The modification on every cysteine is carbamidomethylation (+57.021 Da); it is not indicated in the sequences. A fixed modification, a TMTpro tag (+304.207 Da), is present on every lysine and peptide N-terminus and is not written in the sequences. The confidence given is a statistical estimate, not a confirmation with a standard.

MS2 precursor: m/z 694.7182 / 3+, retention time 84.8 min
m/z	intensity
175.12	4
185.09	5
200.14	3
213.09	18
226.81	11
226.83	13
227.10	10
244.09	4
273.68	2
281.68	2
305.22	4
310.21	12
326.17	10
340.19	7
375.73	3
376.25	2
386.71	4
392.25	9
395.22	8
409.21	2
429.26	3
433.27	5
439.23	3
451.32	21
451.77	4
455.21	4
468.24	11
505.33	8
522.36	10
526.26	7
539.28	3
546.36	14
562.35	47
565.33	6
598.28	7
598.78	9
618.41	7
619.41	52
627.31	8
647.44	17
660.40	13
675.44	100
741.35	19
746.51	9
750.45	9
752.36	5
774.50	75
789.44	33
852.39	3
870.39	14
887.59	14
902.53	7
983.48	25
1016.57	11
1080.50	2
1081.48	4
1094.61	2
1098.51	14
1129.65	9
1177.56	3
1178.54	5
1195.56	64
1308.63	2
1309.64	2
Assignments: 175.12 [y(1)], 439.23 [y(3)], 526.26 [y(4)], 627.31 [y(5)], 741.35 [y(6)], 870.39 [y(7)], 983.48 [y(8)], 1098.51 [y(9)], 1195.56 [y(10)], 598.28 [y(10)(2+)], 1308.63 [y(11)], 392.25 [b(1)], 505.33 [b(2)], 562.35 [b(3)], 675.44 [b(4)], 774.50 [b(5)], 887.59 [b(6)], 852.39 [y(7)-H2O], 1080.50 [y(9)-H2O], 1081.48 [y(9)-NH3], 1177.56 [y(10)-H2O], 1178.54 [y(10)-NH3], 647.44 [a(4)], 746.51 [a(5)], 185.09 [int. PD-CO], 213.09 [int. PD], 244.09 [int. EN], 326.17 [int. IPD], 455.21 [int. PDLE], 305.22 [whole tag], 598.78 [y(10)(2+)+i], 1309.64 [y(11)+i]
Potential peptides:
* SIGLVIPDLENTSYTR	very high
Modified residues: only the fixed ones; Elemental formula: C86[13C]7H153N21[15N]2O30; Precursor mass error: -0.1 ppm; Share of listed intensity explained: 63%; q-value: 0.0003; Order not fixed by the main ion series: Y14-T15

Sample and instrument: Peptides were generated by digestion with trypsin. The instrument used was Orbitrap Fusion Lumos.